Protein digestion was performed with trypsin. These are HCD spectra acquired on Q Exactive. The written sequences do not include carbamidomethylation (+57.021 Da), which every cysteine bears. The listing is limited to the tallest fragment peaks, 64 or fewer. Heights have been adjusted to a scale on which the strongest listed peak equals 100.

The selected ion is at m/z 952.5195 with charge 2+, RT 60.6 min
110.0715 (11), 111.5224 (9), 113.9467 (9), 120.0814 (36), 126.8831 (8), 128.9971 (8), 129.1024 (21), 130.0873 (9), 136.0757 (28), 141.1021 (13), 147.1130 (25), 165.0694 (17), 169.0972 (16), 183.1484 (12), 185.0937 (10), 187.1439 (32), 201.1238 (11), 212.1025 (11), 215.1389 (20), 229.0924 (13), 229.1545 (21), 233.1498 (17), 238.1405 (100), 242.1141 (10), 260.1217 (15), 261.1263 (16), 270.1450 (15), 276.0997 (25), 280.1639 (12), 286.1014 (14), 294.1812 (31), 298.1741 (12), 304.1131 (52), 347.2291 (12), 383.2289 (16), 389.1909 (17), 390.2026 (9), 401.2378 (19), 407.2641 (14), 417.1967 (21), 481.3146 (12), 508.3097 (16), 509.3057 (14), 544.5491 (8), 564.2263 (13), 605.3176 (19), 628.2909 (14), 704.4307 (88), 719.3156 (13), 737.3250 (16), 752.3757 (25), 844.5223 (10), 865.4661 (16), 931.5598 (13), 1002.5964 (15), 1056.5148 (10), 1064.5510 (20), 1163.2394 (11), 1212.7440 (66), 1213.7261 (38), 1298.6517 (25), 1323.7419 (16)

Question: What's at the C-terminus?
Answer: Residue: lysine (K).

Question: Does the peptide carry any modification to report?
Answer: Modified: yes (oxidation on M5).

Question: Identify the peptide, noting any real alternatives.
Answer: STDLM[Oxidation]QPIANLPVTIFK (prob. 99%)

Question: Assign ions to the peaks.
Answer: y1 (147.1130); y2 (294.1812); y3 (407.2641); y4 (508.3097); y6 (704.4307); y8 (931.5598); y9 (1002.5964); y11 (1212.7440); b3 (304.1131); b4 (417.1967); b5 (564.2263); y1-H2O (129.1024); y1-NH3 (130.0873); b3-H2O (286.1014); b6-CH4SO (628.2909); internal PVT-H2O (280.1639); internal PVT (298.1741); internal PIANL (509.3057); immonium F (120.0814)

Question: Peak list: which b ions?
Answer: b3, b4 and b5.

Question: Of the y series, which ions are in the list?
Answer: y1, y2, y3, y4, y6, y8, y9 and y11.

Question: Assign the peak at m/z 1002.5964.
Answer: That's y9 at m/z 1002.5964, in other words the last 9 residues (ANLPVTIFK), charge 1+.

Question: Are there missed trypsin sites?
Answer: No.